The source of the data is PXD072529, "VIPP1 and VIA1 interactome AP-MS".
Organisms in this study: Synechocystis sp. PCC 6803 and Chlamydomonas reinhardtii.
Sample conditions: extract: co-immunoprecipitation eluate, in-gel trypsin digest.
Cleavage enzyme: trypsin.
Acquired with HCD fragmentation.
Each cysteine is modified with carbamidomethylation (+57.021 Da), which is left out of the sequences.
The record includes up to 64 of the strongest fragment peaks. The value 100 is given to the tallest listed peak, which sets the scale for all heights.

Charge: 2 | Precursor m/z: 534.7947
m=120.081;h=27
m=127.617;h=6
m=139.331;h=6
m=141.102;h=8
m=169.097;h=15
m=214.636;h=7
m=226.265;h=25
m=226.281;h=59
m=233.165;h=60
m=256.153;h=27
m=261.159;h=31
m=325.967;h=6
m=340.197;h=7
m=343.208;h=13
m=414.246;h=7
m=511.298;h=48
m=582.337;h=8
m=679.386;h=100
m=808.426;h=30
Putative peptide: IFEPAPAPAR
Reliability: very high
Modifications: none; Monoisotopic mass: 1067.5764 Da; Error: -1.4 ppm; Intensity explained: 78%; Source protein: RNA helicase (CHLRE_03g182950v5, A0A2K3DXU4); Residues: 308-317; Neutral mass: 1067.575 Da; Residues whose order the peaks leave open: I1-F2, P8-R10
Labelled peaks: 120.081 [immonium F]; 141.102 [internal PA-28]; 169.097 [internal PA]; 233.165 [a2]; 256.153 [y5^2]; 261.159 [b2]; 340.197 [y7^2]; 343.208 [y3]; 414.246 [y4]; 511.298 [y5]; 582.337 [y6]; 679.386 [y7]; 808.426 [y8]